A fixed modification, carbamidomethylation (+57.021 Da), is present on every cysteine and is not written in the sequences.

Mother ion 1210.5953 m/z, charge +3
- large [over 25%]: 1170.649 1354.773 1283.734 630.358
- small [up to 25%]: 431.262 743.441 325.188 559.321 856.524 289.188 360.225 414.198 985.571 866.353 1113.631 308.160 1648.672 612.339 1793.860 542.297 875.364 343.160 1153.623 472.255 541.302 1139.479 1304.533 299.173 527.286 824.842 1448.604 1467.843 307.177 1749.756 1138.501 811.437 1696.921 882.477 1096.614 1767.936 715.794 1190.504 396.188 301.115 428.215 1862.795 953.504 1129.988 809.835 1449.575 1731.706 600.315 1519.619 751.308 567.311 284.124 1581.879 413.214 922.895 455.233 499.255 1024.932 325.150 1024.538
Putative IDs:
* NPLFQSHM(ox)W(diox)DGSAETLADNLAIGQELLAQAAAAK	0.85
PTMs: oxidation on M8 and dioxidation on W9
Calculated mass: 3628.7468 Da
Mass error: +4.8 ppm
Share of listed intensity explained: 83%
Peaks accounted for: y(3)+ 289.188, int. NLA 299.173, int. ADN 301.115, b(3)-H2O+ 307.177, b(3)-NH3+ 308.160, b(3)+ 325.188, int. DNL 343.160, y(4)+ 360.225, int. LADN 414.198, int. IGQE 428.215, y(5)+ 431.262, b(4)-NH3+ 455.233, b(4)+ 472.255, y(6)-NH3+ 542.297, y(6)+ 559.321, b(5)+ 600.315, y(7)+ 630.358, b(12)-H2O++ 715.794, y(8)+ 743.441, b(13)-H2O++ 751.308, b(14)++ 824.842, y(9)+ 856.524, b(15)-H2O++ 866.353, b(15)++ 875.364, b(16)-H2O++ 922.895, y(10)+ 985.571, b(18)++ 1024.932, y(11)+ 1113.631, b(20)-NH3++ 1129.988, b(20)++ 1138.501, y(12)-NH3+ 1153.623, y(12)+ 1170.649, y(13)+ 1283.734, b(10)+ 1304.533, y(14)+ 1354.773, b(12)+ 1448.604, y(15)+ 1467.843, b(13)+ 1519.619, b(14)+ 1648.672, y(17)+ 1696.921, b(15)-H2O+ 1731.706, b(16)+ 1862.795

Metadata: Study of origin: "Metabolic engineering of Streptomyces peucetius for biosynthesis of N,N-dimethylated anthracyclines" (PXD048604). Material from Streptomyces peucetius subsp. caesius was analysed. Peptides were produced with trypsin as the protease. MS2 spectra: HCD, acquired on Q Exactive HF.